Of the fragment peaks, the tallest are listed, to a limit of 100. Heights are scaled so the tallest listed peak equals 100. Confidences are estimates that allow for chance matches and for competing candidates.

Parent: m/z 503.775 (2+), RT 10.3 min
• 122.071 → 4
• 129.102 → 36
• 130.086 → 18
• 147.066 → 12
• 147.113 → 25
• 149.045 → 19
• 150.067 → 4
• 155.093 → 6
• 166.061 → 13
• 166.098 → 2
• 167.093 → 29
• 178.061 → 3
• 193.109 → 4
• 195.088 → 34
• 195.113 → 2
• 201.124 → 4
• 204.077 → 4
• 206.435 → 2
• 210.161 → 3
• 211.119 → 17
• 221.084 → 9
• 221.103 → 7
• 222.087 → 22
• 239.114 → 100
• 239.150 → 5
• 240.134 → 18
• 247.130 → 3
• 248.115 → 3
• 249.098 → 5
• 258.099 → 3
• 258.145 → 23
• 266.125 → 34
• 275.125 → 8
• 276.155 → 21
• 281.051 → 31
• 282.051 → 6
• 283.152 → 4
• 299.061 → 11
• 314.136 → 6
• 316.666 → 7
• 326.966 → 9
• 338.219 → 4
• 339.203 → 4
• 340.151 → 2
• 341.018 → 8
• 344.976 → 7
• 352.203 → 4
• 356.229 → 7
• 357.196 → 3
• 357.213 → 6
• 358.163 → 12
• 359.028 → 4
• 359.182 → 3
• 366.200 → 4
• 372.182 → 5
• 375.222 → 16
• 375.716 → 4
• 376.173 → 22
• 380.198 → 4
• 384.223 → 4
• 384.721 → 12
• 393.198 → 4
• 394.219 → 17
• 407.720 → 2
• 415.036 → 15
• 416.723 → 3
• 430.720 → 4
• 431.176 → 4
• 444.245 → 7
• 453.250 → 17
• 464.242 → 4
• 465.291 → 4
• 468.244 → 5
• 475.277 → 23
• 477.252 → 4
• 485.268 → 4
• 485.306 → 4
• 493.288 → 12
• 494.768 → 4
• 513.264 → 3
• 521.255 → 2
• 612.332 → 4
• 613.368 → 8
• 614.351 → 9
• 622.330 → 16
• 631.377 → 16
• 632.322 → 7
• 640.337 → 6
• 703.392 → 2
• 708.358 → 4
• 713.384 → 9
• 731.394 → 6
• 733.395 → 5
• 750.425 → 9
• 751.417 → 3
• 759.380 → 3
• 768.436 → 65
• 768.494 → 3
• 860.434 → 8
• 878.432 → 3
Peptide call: THHQKVEK (0.99)
PTMs: none | Chemical formula: C43H71N15O13 | Calculated monoisotopic mass: 1005.5356 Da | Matched intensity: 57% | Cleavages seen: 6 of 7 | Protein: Ribosome-binding protein 1 (RRBP1, Q9P2E9) | Position in protein: 52-59
Peak assignments:
m/z 129.102: y1-H2O
m/z 130.086: y1-NH3
m/z 147.113: y1
m/z 211.119: a2
m/z 221.103: b2-H2O
m/z 239.114: b2
m/z 247.130: internal HH-CO
m/z 258.145: y2-H2O
m/z 266.125: internal HQ
m/z 275.125: internal HH
m/z 276.155: y2
m/z 316.666: b5 2+
m/z 356.229: internal QKV
m/z 357.196: b6-H2O 2+
m/z 357.213: y3-H2O
m/z 358.163: b3-H2O
m/z 366.200: b6 2+
m/z 375.222: y3
m/z 375.716: y6-H2O 2+
m/z 376.173: b3
m/z 384.721: y6 2+
m/z 394.219: internal HQK
m/z 430.720: b7 2+
m/z 444.245: y7-H2O 2+
m/z 453.250: y7 2+
m/z 485.268: internal QKVE
m/z 485.306: y4-H2O
m/z 493.288: internal HQKV
m/z 494.768: parent-H2O 2+
m/z 613.368: y5-H2O
m/z 614.351: y5-NH3
m/z 631.377: y5
m/z 632.322: b5
m/z 713.384: b6-H2O
m/z 731.394: b6
m/z 750.425: y6-H2O
m/z 768.436: y6
m/z 860.434: b7

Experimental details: This one is from Homo sapiens. Protein cleavage by trypsin. For these spectra the fragmentation method was HCD.